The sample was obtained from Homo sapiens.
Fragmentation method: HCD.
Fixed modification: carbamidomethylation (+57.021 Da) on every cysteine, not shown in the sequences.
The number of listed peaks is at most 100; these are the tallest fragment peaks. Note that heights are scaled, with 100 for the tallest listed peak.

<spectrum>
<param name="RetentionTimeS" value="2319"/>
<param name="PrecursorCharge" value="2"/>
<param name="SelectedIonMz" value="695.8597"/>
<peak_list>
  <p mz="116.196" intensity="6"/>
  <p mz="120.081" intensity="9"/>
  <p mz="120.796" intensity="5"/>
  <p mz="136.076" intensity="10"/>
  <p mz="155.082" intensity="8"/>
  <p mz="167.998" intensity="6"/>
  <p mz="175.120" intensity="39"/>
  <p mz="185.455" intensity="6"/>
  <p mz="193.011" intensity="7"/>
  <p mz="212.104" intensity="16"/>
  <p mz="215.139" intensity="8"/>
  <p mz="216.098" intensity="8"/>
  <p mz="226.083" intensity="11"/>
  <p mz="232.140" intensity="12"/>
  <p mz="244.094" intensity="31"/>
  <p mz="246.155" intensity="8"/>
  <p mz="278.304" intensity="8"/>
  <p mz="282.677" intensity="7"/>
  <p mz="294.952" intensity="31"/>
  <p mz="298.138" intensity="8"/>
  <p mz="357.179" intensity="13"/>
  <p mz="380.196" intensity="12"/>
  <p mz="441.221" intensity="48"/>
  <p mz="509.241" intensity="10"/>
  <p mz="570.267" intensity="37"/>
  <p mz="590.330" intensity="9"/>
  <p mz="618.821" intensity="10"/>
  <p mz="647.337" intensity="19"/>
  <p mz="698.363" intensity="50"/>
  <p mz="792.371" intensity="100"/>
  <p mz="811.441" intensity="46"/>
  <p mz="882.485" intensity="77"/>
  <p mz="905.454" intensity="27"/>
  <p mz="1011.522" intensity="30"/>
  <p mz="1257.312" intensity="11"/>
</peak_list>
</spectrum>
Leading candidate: PGGPAEAIKEHER
Reliability: very high, 99%
Close rivals: none
Modifications: none | Formula: C59H95N19O20 | Calculated mass: 1389.7001 Da | Mass error: +3.4 ppm | Matched intensity: 54% | Backbone bonds with an ion: 10 of 12 | Species: Homo sapiens | Precursor neutral mass: 1389.705 Da | Residues the ladder does not order: P4-A5, H11-E12
Assignments: y1 (175.12); y3 (441.22); y4 (570.27); y5 (698.36); y6 (811.44); y7 (882.49); y8 (1011.52); y11²⁺ (618.82); y12²⁺ (647.34); b2 (155.08); b3 (212.10); b5 (380.20); b6 (509.24)